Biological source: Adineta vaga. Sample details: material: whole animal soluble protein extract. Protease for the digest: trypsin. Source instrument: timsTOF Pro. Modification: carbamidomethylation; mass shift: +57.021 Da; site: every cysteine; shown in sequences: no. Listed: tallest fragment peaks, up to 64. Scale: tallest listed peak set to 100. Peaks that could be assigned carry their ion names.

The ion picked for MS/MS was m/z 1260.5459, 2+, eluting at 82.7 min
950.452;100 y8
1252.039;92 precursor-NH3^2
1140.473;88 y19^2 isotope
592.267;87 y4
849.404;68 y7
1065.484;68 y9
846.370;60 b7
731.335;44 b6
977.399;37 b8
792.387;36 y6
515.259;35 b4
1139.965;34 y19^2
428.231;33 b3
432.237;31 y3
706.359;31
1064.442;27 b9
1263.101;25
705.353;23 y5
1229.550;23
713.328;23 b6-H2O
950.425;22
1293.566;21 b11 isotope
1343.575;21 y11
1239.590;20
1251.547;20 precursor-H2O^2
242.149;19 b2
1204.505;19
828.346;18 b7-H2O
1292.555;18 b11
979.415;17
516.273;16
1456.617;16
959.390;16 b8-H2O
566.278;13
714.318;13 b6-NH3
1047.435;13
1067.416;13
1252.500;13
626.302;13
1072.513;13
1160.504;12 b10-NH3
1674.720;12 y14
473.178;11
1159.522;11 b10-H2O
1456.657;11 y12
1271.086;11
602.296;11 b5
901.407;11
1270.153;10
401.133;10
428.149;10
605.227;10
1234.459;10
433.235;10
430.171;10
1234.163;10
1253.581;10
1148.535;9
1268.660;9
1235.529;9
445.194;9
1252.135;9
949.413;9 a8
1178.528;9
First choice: LQWSSEDMSLDYDTGSLCWAR (confidence 65%); alternatively IQWSSEDMSLDYDTGSLCWAR (confidence 35%)